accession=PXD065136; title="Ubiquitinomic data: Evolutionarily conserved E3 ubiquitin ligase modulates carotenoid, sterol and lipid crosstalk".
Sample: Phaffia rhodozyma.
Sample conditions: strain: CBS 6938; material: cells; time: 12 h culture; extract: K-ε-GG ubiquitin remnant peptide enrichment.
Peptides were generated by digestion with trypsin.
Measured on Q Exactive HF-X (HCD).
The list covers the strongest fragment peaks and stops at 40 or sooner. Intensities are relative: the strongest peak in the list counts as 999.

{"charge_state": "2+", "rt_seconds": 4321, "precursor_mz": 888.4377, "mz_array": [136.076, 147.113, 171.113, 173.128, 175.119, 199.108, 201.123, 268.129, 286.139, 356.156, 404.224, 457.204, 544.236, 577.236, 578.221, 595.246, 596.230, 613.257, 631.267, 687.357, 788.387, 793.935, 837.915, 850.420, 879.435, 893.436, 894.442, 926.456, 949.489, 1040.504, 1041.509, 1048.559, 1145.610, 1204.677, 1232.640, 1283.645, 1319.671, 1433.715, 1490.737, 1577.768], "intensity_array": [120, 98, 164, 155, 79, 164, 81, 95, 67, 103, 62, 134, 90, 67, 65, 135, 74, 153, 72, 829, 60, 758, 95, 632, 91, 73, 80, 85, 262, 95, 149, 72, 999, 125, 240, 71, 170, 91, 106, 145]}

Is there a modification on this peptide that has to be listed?
None.

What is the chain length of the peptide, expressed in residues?
16 residues in total.

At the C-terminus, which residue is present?
R, that is, arginine.

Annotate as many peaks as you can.
y1+ = 175.119; y3+ = 404.224; y5+ = 687.357; y6+ = 850.420; y7+ = 949.489; y8+ = 1048.559; y9+ = 1145.610; y10+ = 1232.640; y11+ = 1319.671; y12+ = 1433.715; y13+ = 1490.737; y14+ = 1577.768; y15++ = 837.915; b2+ = 199.108; b3+ = 286.139; b5+ = 457.204; b6+ = 544.236; b7+ = 631.267; b10+ = 926.456; b3-H2O+ = 268.129; b7-H2O+ = 613.257; a2+ = 171.113; prec-H2O++ = 879.435; internal-PSGN = 356.156; imm Y = 136.076

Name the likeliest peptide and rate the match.
TPSGNSSPVVYPWTQR
Confidence in the match: confident
Other possibilities: none close